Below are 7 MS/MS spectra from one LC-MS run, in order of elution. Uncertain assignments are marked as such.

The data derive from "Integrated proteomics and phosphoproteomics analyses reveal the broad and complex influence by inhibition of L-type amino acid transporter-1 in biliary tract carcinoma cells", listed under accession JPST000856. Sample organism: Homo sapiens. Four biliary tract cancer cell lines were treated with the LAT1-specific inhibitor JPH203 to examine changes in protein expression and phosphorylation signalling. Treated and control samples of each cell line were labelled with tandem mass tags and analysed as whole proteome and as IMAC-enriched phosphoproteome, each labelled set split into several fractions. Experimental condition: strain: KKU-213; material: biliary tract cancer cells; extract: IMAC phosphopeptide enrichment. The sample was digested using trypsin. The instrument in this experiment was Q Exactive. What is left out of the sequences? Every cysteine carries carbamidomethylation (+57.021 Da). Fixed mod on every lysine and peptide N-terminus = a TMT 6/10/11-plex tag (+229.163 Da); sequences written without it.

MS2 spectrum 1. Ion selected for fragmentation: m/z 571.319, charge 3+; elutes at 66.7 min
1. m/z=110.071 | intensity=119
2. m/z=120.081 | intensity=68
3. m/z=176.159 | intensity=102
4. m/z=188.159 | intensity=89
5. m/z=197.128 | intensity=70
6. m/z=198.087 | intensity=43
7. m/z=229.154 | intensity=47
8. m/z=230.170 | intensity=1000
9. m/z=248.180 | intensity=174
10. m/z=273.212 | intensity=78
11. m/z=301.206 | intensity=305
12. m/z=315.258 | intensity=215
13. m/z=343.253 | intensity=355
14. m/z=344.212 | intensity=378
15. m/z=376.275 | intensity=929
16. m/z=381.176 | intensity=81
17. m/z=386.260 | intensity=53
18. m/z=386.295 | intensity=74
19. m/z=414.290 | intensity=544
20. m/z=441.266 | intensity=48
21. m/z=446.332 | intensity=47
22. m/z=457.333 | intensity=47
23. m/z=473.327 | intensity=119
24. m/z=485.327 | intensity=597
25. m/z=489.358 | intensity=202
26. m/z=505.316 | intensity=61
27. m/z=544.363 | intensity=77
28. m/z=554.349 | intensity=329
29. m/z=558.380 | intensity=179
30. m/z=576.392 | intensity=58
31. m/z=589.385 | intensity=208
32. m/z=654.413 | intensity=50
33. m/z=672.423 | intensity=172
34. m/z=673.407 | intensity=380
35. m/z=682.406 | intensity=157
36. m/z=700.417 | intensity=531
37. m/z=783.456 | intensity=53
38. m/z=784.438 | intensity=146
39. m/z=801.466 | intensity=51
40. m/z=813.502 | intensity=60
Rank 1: ALASQLQDS[+79.9663]LK - very strong
Molecular formula: C66[13C]8H129N16[15N]2O25P
Peak labels:
  230.170 intact tag
  273.212 a1
  301.206 b1
  376.275 y1
  386.295 a2
  414.290 b2
  457.333 a3
  485.327 b3
  489.358 y2
  554.349 b4-18
  558.380 y3-98
  672.423 a5
  673.407 y4-98
  682.406 b5-18
  700.417 b5
  801.466 y5-98
  813.502 b6

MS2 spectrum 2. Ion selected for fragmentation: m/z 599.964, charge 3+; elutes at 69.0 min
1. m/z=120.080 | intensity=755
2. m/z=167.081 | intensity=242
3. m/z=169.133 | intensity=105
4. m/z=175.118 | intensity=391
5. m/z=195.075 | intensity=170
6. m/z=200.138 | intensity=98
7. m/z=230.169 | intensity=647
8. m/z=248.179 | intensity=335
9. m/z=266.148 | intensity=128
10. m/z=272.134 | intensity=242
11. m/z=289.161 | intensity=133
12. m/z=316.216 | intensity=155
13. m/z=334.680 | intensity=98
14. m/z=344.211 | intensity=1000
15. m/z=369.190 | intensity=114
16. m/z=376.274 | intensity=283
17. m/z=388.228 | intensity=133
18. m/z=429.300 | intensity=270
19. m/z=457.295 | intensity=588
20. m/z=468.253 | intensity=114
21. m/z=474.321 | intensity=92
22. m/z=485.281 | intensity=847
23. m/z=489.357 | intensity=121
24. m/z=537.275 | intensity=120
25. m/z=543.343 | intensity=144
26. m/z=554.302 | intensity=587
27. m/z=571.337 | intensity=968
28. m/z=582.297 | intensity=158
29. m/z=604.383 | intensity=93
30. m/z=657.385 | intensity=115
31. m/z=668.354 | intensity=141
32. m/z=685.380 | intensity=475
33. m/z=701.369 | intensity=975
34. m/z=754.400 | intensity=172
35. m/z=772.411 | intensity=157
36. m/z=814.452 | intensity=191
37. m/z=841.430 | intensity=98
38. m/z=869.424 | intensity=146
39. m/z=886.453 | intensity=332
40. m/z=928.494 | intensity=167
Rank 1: NLNNSNLFS[+79.9663]PVNR - very strong
Molecular formula: C71[13C]4H122N22[15N]O26P
Peak labels:
  120.080 immonium F
  175.118 y1
  230.169 intact tag
  272.134 y2-17
  289.161 y2
  316.216 a1
  344.211 b1
  388.228 y3
  429.300 a2
  457.295 b2
  468.253 y4-17
  485.281 y4
  543.343 a3
  554.302 y5-98
  571.337 b3
  657.385 a4
  668.354 b4-17
  685.380 b4
  701.369 y6-98
  754.400 b5-18
  772.411 b5
  814.452 y7-98
  869.424 b6-17
  886.453 b6
  928.494 y8-98

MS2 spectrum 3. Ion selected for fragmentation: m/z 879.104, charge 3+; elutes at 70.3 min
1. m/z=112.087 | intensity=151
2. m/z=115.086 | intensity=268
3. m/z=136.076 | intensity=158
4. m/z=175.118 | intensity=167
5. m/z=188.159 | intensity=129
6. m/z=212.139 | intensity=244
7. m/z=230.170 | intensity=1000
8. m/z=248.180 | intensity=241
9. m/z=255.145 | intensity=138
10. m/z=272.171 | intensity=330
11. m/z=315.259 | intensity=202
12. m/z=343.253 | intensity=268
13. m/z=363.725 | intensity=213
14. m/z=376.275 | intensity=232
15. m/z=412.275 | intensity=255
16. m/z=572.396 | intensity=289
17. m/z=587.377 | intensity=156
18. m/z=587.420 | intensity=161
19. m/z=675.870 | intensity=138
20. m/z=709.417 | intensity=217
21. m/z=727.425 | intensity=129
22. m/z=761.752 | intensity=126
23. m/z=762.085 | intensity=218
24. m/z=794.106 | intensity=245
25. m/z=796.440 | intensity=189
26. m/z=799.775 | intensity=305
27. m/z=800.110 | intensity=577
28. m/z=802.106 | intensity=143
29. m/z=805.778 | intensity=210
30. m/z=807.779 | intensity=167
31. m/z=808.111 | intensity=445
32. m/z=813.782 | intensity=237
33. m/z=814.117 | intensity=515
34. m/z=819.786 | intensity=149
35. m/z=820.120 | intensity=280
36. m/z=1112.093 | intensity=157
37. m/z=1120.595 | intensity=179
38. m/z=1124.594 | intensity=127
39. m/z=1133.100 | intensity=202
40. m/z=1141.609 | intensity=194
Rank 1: LS[+79.9663]SARPGGLGSSS[+79.9663]LYGLGASRPR - very weak or LS[+79.9663]SARPGGLGSS[+79.9663]SLYGLGASRPR - very weak or LS[+79.9663]SARPGGLGS[+79.9663]SSLYGLGASRPR - very weak
Positional isomers that this scan does not fully resolve.
Peak labels (first sequence):
  112.087 immonium R-17
  136.076 immonium Y
  175.118 y1
  230.170 intact tag
  255.145 y2-17
  272.171 y2
  315.259 a1
  343.253 b1
  363.725 b5-98^2
  412.275 b2-98
  796.440 y8-17

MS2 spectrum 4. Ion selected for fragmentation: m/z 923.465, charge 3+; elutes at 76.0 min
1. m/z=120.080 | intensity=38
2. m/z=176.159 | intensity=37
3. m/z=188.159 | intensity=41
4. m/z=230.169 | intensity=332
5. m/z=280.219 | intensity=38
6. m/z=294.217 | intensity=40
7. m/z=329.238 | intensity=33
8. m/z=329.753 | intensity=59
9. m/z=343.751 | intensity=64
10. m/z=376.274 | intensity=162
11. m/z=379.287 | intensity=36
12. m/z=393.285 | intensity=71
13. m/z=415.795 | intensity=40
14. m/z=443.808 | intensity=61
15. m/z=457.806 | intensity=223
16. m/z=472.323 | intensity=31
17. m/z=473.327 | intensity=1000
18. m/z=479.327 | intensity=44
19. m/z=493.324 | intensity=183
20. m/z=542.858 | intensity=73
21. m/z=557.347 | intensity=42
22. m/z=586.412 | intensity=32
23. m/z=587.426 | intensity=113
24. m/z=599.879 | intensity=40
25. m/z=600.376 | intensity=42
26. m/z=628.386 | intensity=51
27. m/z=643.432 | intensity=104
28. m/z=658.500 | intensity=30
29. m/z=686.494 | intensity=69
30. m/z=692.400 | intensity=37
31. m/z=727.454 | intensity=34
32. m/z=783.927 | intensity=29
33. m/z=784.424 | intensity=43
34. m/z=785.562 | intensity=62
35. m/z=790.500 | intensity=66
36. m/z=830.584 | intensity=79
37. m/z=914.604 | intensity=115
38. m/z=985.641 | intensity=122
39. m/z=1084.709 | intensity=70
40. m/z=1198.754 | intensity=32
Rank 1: KVVEAVNSDS[+79.9663]DS[+79.9663]EFGIPK - weak or KVVEAVNS[+79.9663]DS[+79.9663]DSEFGIPK - very weak or KVVEAVNS[+79.9663]DSDS[+79.9663]EFGIPK - very weak
Positional isomers that this scan does not fully resolve.
Peak labels (first sequence):
  120.080 immonium F
  230.169 intact tag
  294.217 b1^2
  343.751 b2^2
  376.274 y1
  393.285 b3^2
  457.806 b4^2
  473.327 y2
  493.324 b5^2
  542.858 b6^2
  586.412 y3
  587.426 b1
  599.879 b7^2
  600.376 b7^2 M+1
  643.432 y4
  658.500 a2
  686.494 b2
  692.400 b9-17^2
  785.562 b3
  790.500 y5
  914.604 b4
  985.641 b5
  1084.709 b6
  1198.754 b7

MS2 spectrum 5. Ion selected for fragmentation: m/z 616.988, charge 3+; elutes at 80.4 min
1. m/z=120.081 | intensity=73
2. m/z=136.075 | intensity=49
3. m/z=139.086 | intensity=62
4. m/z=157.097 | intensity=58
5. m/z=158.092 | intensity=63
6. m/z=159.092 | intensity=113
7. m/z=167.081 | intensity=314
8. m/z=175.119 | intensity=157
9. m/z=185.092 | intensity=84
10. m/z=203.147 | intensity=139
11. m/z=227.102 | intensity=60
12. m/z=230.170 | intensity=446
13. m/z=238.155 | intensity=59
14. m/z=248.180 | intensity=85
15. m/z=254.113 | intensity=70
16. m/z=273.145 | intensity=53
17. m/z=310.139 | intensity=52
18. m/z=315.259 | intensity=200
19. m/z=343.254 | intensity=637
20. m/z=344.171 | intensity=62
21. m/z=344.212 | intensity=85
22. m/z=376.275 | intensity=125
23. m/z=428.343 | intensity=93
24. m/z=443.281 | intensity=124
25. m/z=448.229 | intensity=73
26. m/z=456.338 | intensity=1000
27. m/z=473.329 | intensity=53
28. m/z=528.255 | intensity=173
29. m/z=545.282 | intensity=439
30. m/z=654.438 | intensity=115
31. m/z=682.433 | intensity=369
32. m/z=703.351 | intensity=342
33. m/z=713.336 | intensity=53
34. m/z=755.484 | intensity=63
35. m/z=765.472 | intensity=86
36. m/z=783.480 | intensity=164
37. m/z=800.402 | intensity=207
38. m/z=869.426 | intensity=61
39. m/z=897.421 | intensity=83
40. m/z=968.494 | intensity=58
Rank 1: LLPETVS[+79.9663]PSAPSWR - very strong
Molecular formula: C78[13C]4H131N19[15N]O26P
Peak labels:
  157.097 PS-28 internal
  158.092 y1-17
  159.092 immonium W
  167.081 PS-18 internal
  175.119 y1
  185.092 PS internal
  227.102 PE internal
  230.170 intact tag
  273.145 y4^2
  315.259 a1
  343.254 b1
  344.171 y2-17
  428.343 a2
  448.229 y3
  456.338 b2
  528.255 y4-17
  545.282 y4
  654.438 a4
  682.433 b4
  703.351 y6
  755.484 a5
  765.472 b5-18
  783.480 b5
  800.402 y7
  869.426 y8-98
  968.494 y9-98

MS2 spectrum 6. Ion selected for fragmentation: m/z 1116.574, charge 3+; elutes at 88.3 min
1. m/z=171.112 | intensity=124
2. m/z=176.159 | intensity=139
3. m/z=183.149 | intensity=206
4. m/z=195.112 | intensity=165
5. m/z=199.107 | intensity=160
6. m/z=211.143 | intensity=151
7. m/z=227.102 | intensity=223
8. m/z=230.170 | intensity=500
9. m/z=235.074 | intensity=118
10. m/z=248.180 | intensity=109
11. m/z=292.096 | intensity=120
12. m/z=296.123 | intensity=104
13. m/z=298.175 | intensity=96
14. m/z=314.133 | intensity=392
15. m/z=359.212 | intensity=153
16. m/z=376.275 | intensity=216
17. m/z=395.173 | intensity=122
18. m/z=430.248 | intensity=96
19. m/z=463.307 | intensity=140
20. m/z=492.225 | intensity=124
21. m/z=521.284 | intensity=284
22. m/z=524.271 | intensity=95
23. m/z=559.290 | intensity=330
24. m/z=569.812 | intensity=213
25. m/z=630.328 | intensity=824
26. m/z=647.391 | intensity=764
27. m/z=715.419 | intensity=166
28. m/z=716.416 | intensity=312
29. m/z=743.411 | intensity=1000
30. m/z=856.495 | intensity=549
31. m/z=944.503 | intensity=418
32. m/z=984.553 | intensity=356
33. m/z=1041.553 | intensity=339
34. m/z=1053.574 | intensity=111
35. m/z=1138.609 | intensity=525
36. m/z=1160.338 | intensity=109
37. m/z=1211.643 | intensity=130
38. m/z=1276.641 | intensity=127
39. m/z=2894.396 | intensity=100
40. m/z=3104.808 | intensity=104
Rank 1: EAEALLQSMGLTPESPIVPPPM[+15.9949]S[+79.9663]PSSK - moderate or EAEALLQSM[+15.9949]GLT[+79.9663]PESPIVPPPMSPSSK - very weak
Positional isomers that this scan does not fully resolve.
Peak labels (first sequence):
  171.112 GL internal
  183.149 PI-28 internal
  195.112 PP internal
  199.107 TP internal
  211.143 PI internal
  227.102 PE internal
  230.170 intact tag
  296.123 PES-18 internal
  298.175 SPI internal
  314.133 PES internal
  359.212 b1
  376.275 y1
  430.248 b2
  463.307 y2
  524.271 PESPI internal
  559.290 b3
  630.328 b4
  647.391 y4
  715.419 a5
  716.416 y5-98
  743.411 b5
  856.495 b6
  984.553 b7
  1053.574 b8-18

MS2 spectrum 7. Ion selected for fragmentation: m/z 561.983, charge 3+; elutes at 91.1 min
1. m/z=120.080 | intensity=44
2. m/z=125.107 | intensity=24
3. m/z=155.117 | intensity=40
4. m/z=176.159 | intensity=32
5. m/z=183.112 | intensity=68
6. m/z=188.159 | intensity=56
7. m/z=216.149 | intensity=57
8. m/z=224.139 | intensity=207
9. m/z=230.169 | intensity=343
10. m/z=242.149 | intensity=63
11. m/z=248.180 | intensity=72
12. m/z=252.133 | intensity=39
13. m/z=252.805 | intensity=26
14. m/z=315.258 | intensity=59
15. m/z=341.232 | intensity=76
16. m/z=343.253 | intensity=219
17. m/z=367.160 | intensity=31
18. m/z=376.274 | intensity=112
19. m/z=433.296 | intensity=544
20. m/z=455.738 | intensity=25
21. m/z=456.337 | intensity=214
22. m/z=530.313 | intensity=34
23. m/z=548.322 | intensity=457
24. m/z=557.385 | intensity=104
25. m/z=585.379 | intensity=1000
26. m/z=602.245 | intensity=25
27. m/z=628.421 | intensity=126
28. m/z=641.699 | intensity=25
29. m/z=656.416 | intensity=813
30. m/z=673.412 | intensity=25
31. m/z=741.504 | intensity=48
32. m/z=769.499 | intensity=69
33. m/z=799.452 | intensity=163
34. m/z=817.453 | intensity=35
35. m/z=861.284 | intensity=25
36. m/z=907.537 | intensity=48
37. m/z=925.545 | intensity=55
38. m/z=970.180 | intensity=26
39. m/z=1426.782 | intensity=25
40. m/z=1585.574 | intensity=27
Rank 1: LLEAIS[+79.9663]SLDGK - moderate or LLEAISS[+79.9663]LDGK - very weak
Positional isomers that this scan does not fully resolve.
Peak labels (first sequence):
  230.169 intact tag
  315.258 a1
  343.253 b1
  376.274 y1
  433.296 y2
  456.337 b2
  530.313 y3-18
  548.322 y3
  557.385 a3
  585.379 b3
  628.421 a4
  656.416 b4
  741.504 a5
  769.499 b5
  817.453 y6-98
  925.545 b7-98